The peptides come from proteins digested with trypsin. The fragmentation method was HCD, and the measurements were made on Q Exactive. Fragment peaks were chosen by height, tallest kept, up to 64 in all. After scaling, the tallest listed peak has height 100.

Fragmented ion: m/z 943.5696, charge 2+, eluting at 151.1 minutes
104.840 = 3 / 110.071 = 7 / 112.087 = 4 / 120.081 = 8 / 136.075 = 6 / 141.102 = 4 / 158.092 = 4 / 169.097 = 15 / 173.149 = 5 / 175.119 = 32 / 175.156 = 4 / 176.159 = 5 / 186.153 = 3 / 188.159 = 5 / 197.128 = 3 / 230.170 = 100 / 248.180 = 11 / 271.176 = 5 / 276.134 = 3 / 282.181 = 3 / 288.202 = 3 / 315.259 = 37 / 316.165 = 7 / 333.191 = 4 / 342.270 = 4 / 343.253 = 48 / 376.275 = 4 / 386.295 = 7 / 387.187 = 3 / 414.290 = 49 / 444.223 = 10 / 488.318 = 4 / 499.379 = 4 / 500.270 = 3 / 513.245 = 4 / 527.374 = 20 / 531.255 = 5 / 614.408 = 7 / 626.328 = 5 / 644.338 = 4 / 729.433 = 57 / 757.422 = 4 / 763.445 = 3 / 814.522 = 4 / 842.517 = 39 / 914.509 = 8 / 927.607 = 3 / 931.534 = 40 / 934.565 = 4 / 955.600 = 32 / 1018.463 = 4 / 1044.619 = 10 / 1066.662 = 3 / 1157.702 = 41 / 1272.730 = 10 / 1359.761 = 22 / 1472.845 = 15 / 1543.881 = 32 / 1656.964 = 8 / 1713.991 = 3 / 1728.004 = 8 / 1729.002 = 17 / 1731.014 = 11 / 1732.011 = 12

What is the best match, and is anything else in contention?
(+229.16)-IALSDLIPAFQSLLR (0.99)

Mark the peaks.
112.087 -> imm R-17; 120.081 -> imm F; 141.102 -> PA-28 internal; 158.092 -> y1-17; 169.097 -> PA internal; 175.119 -> y1; 230.170 -> whole tag; 271.176 -> y2-17; 276.134 -> FQ internal; 282.181 -> IPA internal; 288.202 -> y2; 315.259 -> a1; 316.165 -> PAF internal; 343.253 -> b1; 386.295 -> a2; 387.187 -> ALSD internal; 414.290 -> b2; 444.223 -> PAFQ internal; 488.318 -> y4; 499.379 -> a3; 527.374 -> b3; 531.255 -> PAFQS internal; 614.408 -> b4; 644.338 -> PAFQSL internal; 729.433 -> b5; 763.445 -> y6; 814.522 -> a6; 842.517 -> b6; 914.509 -> y8-17; 927.607 -> a7; 931.534 -> y8; 934.565 -> p-18^2; 955.600 -> b7; 1044.619 -> y9; 1157.702 -> y10; 1272.730 -> y11; 1359.761 -> y12; 1472.845 -> y13; 1543.881 -> y14

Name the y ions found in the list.
y1, y2, y4, y6, y8, y9, y10, y11, y12, y13 and y14.

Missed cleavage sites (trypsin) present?
The peptide contains none.

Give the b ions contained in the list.
b1, b2, b3, b4, b5, b6 and b7.